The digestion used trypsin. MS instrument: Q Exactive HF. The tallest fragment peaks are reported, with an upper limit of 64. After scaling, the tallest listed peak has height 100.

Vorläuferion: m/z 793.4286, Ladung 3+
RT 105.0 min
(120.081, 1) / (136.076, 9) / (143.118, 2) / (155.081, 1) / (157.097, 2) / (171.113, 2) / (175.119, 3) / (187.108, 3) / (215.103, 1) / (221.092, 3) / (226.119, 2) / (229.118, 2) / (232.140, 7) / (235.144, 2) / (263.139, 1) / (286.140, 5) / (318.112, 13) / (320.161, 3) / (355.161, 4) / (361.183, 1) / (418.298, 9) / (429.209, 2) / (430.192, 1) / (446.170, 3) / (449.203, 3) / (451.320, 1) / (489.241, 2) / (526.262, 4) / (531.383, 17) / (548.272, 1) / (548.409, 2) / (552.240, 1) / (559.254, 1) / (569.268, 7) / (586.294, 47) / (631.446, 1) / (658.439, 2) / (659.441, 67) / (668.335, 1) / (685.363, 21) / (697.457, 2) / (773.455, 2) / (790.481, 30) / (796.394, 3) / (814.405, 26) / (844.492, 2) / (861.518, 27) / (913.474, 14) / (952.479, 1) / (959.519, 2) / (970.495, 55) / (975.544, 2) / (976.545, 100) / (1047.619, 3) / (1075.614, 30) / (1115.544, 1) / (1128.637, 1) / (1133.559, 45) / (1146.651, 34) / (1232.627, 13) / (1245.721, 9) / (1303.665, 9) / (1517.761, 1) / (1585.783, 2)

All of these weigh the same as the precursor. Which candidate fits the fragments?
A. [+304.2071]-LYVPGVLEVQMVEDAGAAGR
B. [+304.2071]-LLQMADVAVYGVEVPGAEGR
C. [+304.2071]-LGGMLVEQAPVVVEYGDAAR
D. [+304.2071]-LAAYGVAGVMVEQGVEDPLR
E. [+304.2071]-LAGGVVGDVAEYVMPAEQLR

[+304.2071]-LLQMADVAVYGVEVPGAEGR, option B. The b and y ion matches total 3 for A, 22 for B, 4 for C, 3 for D and 2 for E.

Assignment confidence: 99%
Peaks accounted for:
* 136.076 = immonium Y
* 143.118 = int VA-CO
* 155.081 = int PG
* 157.097 = int GV
* 171.113 = int VA
* 175.119 = y1
* 187.108 = int DV-CO
* 215.103 = int DV
* 221.092 = int YG
* 226.119 = int PGA
* 229.118 = int VE
* 232.140 = y2
* 235.144 = int VY-CO
* 263.139 = int VY
* 286.140 = int ADV
* 318.112 = int MAD
* 320.161 = int VYG
* 355.161 = int PGAE
* 361.183 = y3
* 418.298 = b1
* 446.170 = int QMAD
* 449.203 = int YGVE
* 489.241 = y5
* 531.383 = b2
* 569.268 = y6-NH3
* 586.294 = y6
* 631.446 = a3
* 659.441 = b3
* 668.335 = y7-NH3
* 685.363 = y7
* 773.455 = b4-NH3
* 790.481 = b4
* 796.394 = y8-H2O
* 814.405 = y8
* 844.492 = b5-NH3
* 861.518 = b5
* 913.474 = y9
* 952.479 = y10-H2O
* 959.519 = b6-NH3
* 970.495 = y10
* 976.545 = b6
* 1047.619 = a7
* 1075.614 = b7
* 1115.544 = y11-H2O
* 1128.637 = b8-H2O
* 1133.559 = y11
* 1146.651 = b8
* 1232.627 = y12
* 1245.721 = b9
* 1303.665 = y13
* 1517.761 = y15